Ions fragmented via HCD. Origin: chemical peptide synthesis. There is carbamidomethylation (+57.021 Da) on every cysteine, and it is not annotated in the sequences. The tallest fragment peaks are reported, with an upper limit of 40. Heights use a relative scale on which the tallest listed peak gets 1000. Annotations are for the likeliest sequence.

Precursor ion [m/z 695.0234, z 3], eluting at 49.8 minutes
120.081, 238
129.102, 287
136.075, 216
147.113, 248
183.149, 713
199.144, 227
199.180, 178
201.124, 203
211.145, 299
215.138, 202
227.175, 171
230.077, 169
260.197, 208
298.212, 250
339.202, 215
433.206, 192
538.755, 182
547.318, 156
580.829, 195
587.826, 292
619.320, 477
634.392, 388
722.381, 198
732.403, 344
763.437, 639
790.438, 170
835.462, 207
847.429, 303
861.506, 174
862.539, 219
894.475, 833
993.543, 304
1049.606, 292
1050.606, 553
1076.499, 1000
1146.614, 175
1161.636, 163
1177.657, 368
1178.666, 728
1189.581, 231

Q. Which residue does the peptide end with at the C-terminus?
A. K = lysine.

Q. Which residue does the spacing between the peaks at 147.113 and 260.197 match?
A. gap=113.084; residue=leucine or isoleucine (L/I); residue mass=113.084

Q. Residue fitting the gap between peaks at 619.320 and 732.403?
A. The distance between the peaks is 113.083, which fits the residue mass of leucine or isoleucine (L/I), 113.084.

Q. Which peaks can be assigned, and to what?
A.
Imm-F	120.081
y(1)-H2O	129.102
Imm-Y	136.075
y(1)	147.113
int. IL-CO	199.180
int. IL	227.175
int. DN	230.077
y(2)	260.197
b(9)^2+	538.755
b(5)	619.320
y(5)	634.392
b(6)	732.403
y(6)	763.437
b(7)	847.429
y(7)	894.475
b(9)	1076.499
b(10)	1189.581

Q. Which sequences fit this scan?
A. AVRYEIDNDLMEFNILK
Confidence in the match: confident, 99%

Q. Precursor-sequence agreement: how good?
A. Referenced to the computed m/z of 695.0225, the error is +1.3 ppm.